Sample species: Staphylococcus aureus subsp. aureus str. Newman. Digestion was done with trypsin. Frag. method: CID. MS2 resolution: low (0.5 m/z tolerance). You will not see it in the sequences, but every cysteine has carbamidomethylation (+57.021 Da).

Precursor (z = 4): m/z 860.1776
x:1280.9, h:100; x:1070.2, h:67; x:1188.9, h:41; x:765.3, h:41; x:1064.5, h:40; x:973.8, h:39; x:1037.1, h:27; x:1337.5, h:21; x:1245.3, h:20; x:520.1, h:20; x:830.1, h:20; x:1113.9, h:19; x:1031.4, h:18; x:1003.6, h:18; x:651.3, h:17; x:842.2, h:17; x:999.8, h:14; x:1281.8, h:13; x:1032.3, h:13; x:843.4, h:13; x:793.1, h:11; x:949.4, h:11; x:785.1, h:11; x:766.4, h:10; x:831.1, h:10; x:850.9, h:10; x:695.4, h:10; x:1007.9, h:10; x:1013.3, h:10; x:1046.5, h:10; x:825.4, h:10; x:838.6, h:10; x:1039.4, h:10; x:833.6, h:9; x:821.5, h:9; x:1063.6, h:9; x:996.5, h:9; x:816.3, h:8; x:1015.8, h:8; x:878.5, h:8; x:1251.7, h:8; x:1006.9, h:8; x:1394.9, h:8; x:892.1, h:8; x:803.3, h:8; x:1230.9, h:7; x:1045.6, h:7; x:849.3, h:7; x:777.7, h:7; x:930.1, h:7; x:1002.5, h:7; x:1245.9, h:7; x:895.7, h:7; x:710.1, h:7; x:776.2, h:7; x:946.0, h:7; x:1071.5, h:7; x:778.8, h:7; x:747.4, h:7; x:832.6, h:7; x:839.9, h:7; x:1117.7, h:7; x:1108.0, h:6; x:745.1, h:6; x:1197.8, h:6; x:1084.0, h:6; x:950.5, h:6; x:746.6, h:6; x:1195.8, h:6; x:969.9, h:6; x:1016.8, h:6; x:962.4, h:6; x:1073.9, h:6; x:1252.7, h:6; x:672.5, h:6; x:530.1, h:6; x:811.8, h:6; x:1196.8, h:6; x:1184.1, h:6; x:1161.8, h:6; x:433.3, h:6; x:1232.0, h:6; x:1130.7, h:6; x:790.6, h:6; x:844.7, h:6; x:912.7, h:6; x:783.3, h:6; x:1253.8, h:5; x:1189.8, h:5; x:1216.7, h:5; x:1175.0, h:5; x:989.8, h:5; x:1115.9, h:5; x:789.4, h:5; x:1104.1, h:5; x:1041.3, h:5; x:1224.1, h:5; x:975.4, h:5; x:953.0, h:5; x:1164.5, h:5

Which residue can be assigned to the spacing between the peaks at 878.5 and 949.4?
A gap of 70.9 fits alanine (A), residue mass 71.0.

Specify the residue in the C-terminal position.
R, that is, arginine.

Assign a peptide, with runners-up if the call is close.
VMVADYQFDPLKNQITHIDFLAINMSEER (99%)

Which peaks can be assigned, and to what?
433.3 y_3; 520.1 y_4; 651.3 y_5; 765.3 y_6; 878.5 y_7; 949.4 y_8; 838.6 y_14++; 1015.8 y_17++; 1013.3 y_25+++; 1037.1 y_26+++; 1070.2 y_27+++; 1113.9 y_28+++; 825.4 b_14++; 1188.9 b_20++; 793.1 b_20+++; 1245.3 b_21++; 1280.9 b_22++; 1337.5 b_23++; 973.8 b_25+++; 766.4 y_6 isotope; 950.5 y_8 isotope